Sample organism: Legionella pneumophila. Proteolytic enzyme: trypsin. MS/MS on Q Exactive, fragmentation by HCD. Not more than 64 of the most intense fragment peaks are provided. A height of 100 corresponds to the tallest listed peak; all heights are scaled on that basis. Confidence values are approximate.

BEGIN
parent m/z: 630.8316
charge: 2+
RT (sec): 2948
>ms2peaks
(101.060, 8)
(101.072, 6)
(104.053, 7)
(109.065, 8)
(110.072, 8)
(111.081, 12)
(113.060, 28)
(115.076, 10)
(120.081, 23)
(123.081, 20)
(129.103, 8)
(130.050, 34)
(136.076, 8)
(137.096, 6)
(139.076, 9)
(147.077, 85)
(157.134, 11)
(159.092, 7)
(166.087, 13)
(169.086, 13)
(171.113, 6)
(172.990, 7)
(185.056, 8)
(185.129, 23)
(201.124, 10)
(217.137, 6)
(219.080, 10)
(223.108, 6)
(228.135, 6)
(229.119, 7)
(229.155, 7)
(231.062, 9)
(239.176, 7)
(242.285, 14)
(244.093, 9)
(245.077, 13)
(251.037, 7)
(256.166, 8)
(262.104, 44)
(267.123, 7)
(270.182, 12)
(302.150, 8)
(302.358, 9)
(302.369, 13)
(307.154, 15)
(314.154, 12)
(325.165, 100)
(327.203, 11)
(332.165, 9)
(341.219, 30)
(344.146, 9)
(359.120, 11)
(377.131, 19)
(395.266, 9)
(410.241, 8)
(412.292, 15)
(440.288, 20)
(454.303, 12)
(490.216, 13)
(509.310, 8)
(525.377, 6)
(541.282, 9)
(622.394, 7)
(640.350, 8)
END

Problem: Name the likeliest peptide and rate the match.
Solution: LAVGVLSMIDDQ, probability 0.99

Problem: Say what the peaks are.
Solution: Q immonium at 101.072, M immonium at 104.053, y1-NH3 at 130.050, y1 at 147.077, a2 at 157.134, b2 at 185.129, internal-AVG at 228.135, y2-H2O at 244.093, y2-NH3 at 245.077, internal-VGV at 256.166, y2 at 262.104, internal-GVL at 270.182, internal-LSM-H2O at 314.154, internal-AVGV at 327.203, internal-LSM at 332.165, b4 at 341.219, internal-IDD at 344.146, y3-H2O at 359.120, y3 at 377.131, a5 at 412.292, b5 at 440.288, y4 at 490.216, b7-H2O at 622.394

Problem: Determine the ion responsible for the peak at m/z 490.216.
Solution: The m/z 490.216 peak is y4, meaning the last 4 residues (IDDQ), charge 1+.

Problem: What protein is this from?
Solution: Uncharacterized protein (C3928_05970, A0A2S6F2C0), residues 72 to 83 (other genes whose proteins hold it: 4).